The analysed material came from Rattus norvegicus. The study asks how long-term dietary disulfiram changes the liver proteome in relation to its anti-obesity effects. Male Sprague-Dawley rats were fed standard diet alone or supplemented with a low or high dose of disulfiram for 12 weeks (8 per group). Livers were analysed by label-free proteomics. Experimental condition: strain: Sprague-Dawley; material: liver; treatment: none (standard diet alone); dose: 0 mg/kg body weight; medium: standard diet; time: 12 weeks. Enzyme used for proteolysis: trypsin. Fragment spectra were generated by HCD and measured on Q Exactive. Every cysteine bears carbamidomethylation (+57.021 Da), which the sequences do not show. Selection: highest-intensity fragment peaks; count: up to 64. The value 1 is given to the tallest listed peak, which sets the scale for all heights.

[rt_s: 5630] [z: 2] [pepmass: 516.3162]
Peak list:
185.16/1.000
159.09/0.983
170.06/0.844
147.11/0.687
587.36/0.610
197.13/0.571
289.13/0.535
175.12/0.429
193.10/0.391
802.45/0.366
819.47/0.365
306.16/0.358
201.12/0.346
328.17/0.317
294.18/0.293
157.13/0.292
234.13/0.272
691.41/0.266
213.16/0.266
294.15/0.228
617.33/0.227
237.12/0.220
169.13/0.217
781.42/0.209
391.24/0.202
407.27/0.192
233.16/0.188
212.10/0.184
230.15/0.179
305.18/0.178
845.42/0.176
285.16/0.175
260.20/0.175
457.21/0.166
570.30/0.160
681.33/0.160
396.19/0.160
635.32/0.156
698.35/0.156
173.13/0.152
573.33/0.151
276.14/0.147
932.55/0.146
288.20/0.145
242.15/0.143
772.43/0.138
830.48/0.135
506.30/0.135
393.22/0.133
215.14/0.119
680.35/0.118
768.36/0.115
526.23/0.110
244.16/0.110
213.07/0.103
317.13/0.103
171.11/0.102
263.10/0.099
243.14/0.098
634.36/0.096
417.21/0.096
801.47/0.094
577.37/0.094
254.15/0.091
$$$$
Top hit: VLQNGLLFK
Confidence in the match: strong, 95%
Other contenders: VIQNGILFK, very weak, 5%
Modifications: none
Molecular formula: C49H82N12O12
Matched intensity: 24%
Backbone bonds with an ion: 7 of 8
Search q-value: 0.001
Neutral mass: 1030.618 Da
Fragment annotation (first sequence): 185.16 is a2, 147.11 is y1, 802.45 is y7-NH3, 819.47 is y7, 294.18 is y2, 691.41 is y6, 213.16 is b2, 407.27 is y3, 285.16 is int. NGL, 932.55 is y8, 577.37 is y5